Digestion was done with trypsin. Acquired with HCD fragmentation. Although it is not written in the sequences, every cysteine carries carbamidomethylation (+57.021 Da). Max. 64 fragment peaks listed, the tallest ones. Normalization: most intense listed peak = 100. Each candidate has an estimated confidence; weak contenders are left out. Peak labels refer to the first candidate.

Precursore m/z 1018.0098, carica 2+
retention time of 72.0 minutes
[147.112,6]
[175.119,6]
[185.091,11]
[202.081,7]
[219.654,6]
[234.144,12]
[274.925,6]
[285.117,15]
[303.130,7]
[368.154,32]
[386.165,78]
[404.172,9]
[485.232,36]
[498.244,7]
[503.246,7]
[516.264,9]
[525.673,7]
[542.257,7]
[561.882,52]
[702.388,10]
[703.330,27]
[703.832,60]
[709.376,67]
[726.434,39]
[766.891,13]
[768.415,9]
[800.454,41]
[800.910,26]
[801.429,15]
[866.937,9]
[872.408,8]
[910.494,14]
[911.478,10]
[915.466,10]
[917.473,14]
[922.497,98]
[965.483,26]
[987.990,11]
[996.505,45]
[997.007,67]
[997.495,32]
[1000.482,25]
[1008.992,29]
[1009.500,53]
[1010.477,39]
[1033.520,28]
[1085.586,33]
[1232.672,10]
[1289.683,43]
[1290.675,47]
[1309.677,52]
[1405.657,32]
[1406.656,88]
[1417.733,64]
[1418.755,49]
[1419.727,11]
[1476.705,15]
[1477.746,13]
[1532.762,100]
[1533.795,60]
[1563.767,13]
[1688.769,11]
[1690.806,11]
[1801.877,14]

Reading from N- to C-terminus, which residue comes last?
Lysine (K)

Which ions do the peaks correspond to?
147.11: y1 | 234.14: y2 | 800.45: y7 | 1085.59: y10 | 1232.67: y11 | 1289.68: y12 | 1417.73: y14 | 709.38: y14(2+) | 1532.76: y15 | 766.89: y15(2+) | 866.94: y17(2+) | 917.47: y18(2+) | 202.08: b2 | 303.13: b3 | 404.17: b4 | 503.25: b5 | 1688.77: b17 | 1801.88: b18 | 285.12: b3-H2O | 386.17: b4-H2O | 485.23: b5-H2O | 1008.99: p-H2O(2+) | 1009.50: p-NH3(2+)

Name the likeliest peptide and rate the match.
[+43.0058]-GTTTVDGAGFGIDRPAELSK
Confidence: 0.99

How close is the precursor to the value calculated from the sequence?
The theoretical value, m/z 1018.0082, yields a relative error of +1.6 ppm.

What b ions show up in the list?
b2, b3, b4, b5, b17 and b18.

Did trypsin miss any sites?
No site was missed.